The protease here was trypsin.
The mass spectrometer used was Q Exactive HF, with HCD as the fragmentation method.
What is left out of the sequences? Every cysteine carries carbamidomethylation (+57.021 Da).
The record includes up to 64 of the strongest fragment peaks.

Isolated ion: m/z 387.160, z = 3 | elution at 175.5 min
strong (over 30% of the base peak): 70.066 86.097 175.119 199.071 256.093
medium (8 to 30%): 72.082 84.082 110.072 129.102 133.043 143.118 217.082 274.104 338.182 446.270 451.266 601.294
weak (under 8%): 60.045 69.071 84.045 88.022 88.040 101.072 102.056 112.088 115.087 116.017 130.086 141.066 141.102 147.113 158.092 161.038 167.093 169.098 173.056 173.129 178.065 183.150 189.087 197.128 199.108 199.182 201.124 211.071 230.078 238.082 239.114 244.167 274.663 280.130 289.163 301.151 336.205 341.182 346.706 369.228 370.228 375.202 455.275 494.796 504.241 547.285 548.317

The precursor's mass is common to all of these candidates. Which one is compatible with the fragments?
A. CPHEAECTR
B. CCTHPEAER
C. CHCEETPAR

Final answer: B, CCTHPEAER. Matched b and y fragment ions: 1 for A, 5 for B and 1 for C.

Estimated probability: 0.95
Annotated peaks:
175.119 y1
375.202 y3
504.241 y4
601.294 y5
301.151 y5++
158.092 y1-NH3
133.043 a1
70.066 Imm-P
84.045 Imm-E-H2O
102.056 Imm-E
110.072 Imm-H
112.088 Imm-R-NH3